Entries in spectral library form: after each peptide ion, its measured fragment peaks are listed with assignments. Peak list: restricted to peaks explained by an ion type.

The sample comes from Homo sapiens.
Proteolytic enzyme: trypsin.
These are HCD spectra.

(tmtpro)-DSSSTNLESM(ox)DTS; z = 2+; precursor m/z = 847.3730
896.4279|100 (b_6)
782.3870|24 (b_5)
235.0748|23 (int SM(ox))
681.3367|22 (b_4)
1138.5555|21 (b_8)
263.0692|20 (int M(ox)D)
1009.5128|20 (b_7)
350.1015|19 (int SM(ox)D)
594.3041|18 (b_3)
217.0821|18 (int ES)
189.0869|16 (y_2-H2O)
420.2421|14 (b_1)
304.1129|14 (y_3-H2O)
764.3752|13 (b_5-H2O)
663.3292|12 (b_4-H2O)
451.1487|10 (y_4-H2O)
981.5213|9 (a_7)
878.4194|9 (b_6-H2O)
507.2719|7 (b_2)
653.3438|7 (a_4)
364.1186|7 (int ESM(ox))
Posterior probability: 99%

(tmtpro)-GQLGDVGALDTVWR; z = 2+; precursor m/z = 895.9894
561.3133|100 (y_4)
1016.5502|68 (y_9)
775.4268|36 (b_5)
175.1189|30 (y_1)
490.2956|20 (b_2)
344.1717|18 (y_2-NH3)
1188.5972|14 (y_11)
917.4821|13 (y_8)
362.2370|12 (b_1)
603.3792|11 (b_3)
1002.5544|10 (b_8)
1230.6655|10 (b_10)
874.4963|10 (b_6)
159.0915|9 (imm W)
1301.6820|9 (y_12)
361.1982|9 (y_2)
931.5162|8 (b_7)
676.3395|7 (y_5)
462.3009|7 (a_2)
305.2155|6 (cleaved tag)
575.3843|6 (a_3)
660.3981|5 (b_4)
460.2661|4 (y_3)
1114.5548|4 (y_10-NH3)
860.4643|4 (y_7)
1131.5765|4 (y_10)
158.0920|4 (y_1-NH3)
887.4819|4 (parent-NH3++)
789.4216|3 (y_6)
357.1778|3 (int GALD)
1429.7335|3 (y_13)
543.3030|3 (y_4-H2O)
659.3143|3 (y_5-NH3)
1113.5638|3 (y_10-H2O)
1115.6366|3 (b_9)
557.2912|2 (y_10-H2O++)
Posterior probability: 99%